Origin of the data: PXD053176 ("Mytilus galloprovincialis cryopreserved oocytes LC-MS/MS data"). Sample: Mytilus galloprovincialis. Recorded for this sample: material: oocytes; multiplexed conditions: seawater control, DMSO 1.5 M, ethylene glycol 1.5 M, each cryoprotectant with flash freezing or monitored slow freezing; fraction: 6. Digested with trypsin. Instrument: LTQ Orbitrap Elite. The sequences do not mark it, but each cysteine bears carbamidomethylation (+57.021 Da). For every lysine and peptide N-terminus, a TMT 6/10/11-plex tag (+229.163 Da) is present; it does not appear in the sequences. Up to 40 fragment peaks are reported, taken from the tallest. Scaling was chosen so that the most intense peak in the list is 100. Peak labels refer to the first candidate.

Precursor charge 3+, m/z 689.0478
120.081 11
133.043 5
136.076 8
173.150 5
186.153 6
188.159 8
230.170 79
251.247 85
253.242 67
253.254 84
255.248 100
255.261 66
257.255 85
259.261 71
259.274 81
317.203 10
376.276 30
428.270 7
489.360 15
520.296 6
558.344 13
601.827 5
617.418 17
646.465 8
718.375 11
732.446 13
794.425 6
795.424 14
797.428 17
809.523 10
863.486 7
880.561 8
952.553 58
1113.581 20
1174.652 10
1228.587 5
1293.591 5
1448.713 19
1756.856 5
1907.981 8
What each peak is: 376.276 [y_1], 489.360 [y_2], 617.418 [y_3], 732.446 [y_4], 863.486 [y_5], 1113.581 [y_7], 317.203 [b_1], 952.553 [b_4], 520.296 [b_5²⁺], 601.827 [b_6²⁺], 1448.713 [b_8], 646.465 [a_2], 809.523 [a_3], 136.076 [immonium Y], 230.170 [whole tag]
Sequence: SKYN(deam)SYMDQLK
Est. probability: 0.98
Error: +2.2 ppm
Intensity explained: 28%
Bond coverage: 8 of 10
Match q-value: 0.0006
Order taken from the database: K2-N4